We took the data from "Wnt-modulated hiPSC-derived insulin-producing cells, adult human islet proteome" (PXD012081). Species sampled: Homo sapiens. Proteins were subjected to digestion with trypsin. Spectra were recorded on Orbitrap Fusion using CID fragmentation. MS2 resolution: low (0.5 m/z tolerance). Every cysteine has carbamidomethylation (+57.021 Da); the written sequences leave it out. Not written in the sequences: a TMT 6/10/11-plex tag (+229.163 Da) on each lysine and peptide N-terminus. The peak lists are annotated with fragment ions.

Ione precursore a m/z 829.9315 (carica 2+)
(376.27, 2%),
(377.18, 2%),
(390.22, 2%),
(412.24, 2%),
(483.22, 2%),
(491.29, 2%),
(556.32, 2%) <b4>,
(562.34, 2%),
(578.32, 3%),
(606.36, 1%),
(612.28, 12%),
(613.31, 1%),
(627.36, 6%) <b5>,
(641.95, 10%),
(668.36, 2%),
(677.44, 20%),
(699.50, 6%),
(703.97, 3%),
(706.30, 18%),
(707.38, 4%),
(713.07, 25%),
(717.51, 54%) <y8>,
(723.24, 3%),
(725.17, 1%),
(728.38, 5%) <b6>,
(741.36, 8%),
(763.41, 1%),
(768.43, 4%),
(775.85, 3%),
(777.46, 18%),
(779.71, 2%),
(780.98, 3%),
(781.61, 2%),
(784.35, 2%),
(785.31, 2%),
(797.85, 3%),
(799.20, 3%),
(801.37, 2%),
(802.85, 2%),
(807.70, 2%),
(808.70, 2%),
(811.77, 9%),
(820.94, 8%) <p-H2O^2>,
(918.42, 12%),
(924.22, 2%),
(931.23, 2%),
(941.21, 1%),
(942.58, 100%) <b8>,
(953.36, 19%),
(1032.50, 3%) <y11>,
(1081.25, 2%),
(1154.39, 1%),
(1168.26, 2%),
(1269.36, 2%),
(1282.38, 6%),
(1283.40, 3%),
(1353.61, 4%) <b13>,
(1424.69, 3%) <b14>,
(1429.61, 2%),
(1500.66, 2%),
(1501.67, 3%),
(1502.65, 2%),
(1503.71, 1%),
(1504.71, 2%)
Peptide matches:
* TGPAATTLPDGAAAES [0.90]
Mods: only the fixed ones | Calculated monoisotopic mass: 1657.8362 Da | Error: +7.4 ppm | Share of listed intensity explained: 42% | Cleavages seen: 6 of 15 | From protein: Protein disulfide-isomerase (P4HB, P07237) | Position in protein: 133-148 | Precursor neutral mass: 1657.848 Da | Cleavage: one end was not made by the enzyme | Order taken from the database: T1-A4, T7-L8, P9-A13, E15-S16